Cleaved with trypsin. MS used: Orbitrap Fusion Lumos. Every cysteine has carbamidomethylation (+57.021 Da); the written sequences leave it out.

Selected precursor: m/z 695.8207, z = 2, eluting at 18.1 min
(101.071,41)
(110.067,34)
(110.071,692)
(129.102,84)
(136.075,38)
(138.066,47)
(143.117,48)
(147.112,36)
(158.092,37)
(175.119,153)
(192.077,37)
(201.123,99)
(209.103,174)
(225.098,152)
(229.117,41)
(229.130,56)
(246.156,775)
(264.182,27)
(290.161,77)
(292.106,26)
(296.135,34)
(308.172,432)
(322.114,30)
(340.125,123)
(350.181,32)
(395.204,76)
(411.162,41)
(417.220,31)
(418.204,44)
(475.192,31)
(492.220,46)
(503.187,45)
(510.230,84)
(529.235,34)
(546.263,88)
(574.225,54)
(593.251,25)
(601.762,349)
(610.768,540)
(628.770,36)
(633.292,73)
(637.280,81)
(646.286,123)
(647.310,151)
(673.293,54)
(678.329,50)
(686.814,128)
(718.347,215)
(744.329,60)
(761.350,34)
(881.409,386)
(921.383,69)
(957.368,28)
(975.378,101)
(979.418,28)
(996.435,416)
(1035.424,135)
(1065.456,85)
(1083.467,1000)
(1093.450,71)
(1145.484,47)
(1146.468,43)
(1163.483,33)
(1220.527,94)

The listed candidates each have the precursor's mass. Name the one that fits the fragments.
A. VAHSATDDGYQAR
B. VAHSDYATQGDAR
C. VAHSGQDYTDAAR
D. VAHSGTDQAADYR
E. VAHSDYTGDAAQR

Chosen: B (VAHSDYATQGDAR). How many b and y ions match? 10 for A, 18 for B, 10 for C, 8 for D and 12 for E.

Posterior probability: 99%
Ions assigned: y(1)+ (175.12), y(2)+ (246.16), y(4)+ (418.20), y(5)+ (546.26), y(6)+ (647.31), y(7)+ (718.35), y(8)+ (881.41), y(9)+ (996.44), y(10)+ (1083.47), y(11)+ (1220.53), y(11)++ (610.77), y(12)++ (646.29), b(3)+ (308.17), b(4)+ (395.20), b(5)+ (510.23), b(6)+ (673.29), b(7)+ (744.33), b(11)+ (1145.48), y(1)-NH3+ (158.09), y(2)-NH3+ (229.13), y(5)-NH3+ (529.24), y(9)-NH3+ (979.42), y(10)-H2O+ (1065.46), y(11)-H2O++ (601.76), y(12)-H2O++ (637.28), b(3)-H2O+ (290.16), b(5)-H2O+ (492.22), a(2)+ (143.12), precursor-H2O++ (686.81), int AH (209.10), int HS (225.10), int AHS (296.14), int HSD-H2O (322.11), int HSD (340.13), int AHSD (411.16), int HSDY (503.19), Q immonium (101.07), H immonium (110.07), Y immonium (136.08)